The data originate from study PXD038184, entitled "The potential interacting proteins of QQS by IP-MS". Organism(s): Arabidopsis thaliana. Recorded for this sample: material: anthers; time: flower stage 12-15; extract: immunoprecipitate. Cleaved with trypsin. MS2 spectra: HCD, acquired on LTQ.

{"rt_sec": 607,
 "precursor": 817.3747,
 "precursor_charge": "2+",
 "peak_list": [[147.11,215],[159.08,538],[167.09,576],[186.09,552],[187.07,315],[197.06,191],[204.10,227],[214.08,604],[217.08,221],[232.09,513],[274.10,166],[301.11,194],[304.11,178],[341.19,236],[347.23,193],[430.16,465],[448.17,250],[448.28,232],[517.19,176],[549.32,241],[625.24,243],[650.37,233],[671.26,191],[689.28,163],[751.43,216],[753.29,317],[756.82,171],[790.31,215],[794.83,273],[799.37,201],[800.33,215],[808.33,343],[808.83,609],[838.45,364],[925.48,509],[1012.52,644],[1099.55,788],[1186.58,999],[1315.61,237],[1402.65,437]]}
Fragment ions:
ion	m/z
y1 +K	147.11
y3 +TV	347.23
y4 +T	448.28
y5 +T	549.32
y6 +T	650.37
y8 +ST	838.45
y9 +S	925.48
y10 +S	1012.52
y11 +S	1099.55
y12 +S	1186.58
y13 +E	1315.61
y14 +S	1402.65
b2 +(+57.02)-SS	232.09
b4 +SE	448.17
b2-H2O	214.08
b3-H2O	301.11
b4-H2O	430.16
b5-H2O	517.19
a2	204.10
internal SE	217.08
internal SSE	304.11
Peptide call: (+57.02)-SSSESSSSSTTTTTVK
Estimated probability: 60%